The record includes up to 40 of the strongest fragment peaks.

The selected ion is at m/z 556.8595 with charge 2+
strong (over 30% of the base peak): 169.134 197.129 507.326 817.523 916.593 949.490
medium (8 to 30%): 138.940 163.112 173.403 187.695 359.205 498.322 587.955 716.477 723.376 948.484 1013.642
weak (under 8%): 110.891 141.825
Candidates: {"VPVTVLMLIK": "high"}
Modified residues: none
Elemental formula: C53H97N11O12S
Monoisotopic mass: 1111.7039 Da
Precursor mass error: +0.5 ppm
Matched intensity: 68%
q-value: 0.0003
Source protein: Type I restriction enzyme EcoKI subunit R (FEAC_25670, A0A0D8FR45)
Taxon: Ferrimicrobium acidiphilum
Measured neutral mass: 1111.704 Da
Residues the ladder does not order: V5-K10
Explained peaks:
169.134: a2+
197.129: b2+
498.322: y9-H2O++
507.326: y9++
716.477: y6+
817.523: y7+
916.593: y8+
1013.642: y9+

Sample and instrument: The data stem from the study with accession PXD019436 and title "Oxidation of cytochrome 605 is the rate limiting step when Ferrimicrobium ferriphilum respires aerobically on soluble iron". Species sampled: Ferrimicrobium acidiphilum DSM 19497. Conditions of this sample: strain: DSM 19497; material: cells. Protein digestion was performed with trypsin. The peptide ions were fragmented by HCD; the mass spectrometer was Orbitrap Fusion.